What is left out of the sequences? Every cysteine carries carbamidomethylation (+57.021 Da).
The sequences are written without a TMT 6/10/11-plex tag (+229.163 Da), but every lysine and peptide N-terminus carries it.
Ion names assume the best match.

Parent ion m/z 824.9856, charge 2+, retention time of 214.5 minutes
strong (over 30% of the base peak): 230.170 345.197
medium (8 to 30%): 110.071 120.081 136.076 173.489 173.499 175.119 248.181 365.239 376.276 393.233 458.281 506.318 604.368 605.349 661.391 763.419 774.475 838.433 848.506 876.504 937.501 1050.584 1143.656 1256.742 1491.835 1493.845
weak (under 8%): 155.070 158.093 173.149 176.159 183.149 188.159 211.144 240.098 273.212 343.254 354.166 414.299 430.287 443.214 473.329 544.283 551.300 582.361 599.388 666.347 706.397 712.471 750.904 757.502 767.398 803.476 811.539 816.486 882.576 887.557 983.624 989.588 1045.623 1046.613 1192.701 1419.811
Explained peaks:
y1	175.119
y5	599.388
y6	712.471
y7	811.539
y8	882.576
y9	983.624
y10	1143.656
y11	1256.742
b1	393.233
b2	506.318
b3	666.347
b4	767.398
b5	838.433
b6	937.501
b7	1050.584
y1-NH3	158.093
y5-NH3	582.361
a1	365.239
imm Y	136.076
tag ion	230.170
Proposed peptide: YLCTAVLPLLTR [0.99]
Modifications: only the fixed ones
Explained intensity: 42%
Measured neutral mass: 1647.957 Da
Order not fixed by the main ion series: P8-T11
Another precursor seems to contribute: DIFTGLIGPMK (2+), giving y1 376.276, b2 458.281, y3 604.368, b3 605.349, y4 661.391, b4 706.397, b5 763.419, y5 774.475, b6 876.504, y6 887.557, b7 989.588, y8 1045.623, b8 1046.613, y9 1192.701

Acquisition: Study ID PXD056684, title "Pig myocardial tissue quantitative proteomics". Sampled organism(s): Sus scrofa domesticus. The protein sample was treated with trypsin for digestion. Acquired on Orbitrap Fusion with HCD.